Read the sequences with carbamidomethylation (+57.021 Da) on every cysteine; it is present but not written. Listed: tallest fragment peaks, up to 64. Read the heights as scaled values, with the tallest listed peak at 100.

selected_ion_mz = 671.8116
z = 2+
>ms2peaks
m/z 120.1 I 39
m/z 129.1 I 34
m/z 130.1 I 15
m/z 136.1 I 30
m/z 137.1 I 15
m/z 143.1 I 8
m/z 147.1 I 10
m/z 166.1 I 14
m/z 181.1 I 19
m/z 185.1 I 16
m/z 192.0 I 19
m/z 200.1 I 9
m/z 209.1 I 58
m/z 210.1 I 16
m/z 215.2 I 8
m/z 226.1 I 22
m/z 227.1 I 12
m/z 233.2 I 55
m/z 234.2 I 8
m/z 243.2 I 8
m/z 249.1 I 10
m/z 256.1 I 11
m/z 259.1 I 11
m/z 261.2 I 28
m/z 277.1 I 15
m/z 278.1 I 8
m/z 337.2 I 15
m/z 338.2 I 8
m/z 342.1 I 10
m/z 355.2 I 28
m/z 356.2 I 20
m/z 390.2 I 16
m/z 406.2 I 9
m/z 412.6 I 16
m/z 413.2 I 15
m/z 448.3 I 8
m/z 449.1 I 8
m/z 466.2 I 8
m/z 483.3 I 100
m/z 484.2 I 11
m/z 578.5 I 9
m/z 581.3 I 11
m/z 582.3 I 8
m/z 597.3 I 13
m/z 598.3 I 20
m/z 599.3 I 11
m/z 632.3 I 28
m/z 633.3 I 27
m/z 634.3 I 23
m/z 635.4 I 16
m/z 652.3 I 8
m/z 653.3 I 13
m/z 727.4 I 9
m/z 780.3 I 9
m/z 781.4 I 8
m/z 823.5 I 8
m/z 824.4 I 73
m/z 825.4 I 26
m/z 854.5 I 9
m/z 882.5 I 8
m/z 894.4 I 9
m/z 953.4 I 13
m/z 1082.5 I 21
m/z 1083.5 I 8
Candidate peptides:
1. LFEEPEDPSNR[+10.0083], probability 0.99
Mods: a heavy SILAC label on R11
Error: +0.8 ppm
Backbone bonds with an ion: 6 of 10
Marked peaks:
120.1: immonium F
185.1: y1
233.2: a2
243.2: b2-H2O
261.2: b2
390.2: b3
466.2: y4-NH3
483.3: y4
484.2: y4 M+1
581.3: y5-NH3
598.3: y5
727.4: y6 or b6-H2O
824.4: y7
825.4: y7 M+1
953.4: y8
1082.5: y9
1083.5: y9 M+1

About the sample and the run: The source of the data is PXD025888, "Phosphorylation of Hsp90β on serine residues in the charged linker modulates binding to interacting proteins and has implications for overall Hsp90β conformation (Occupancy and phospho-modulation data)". Sample source (organism): Homo sapiens. MS used: Orbitrap Fusion. Fragments were measured at unit resolution, so match them within 0.5 m/z.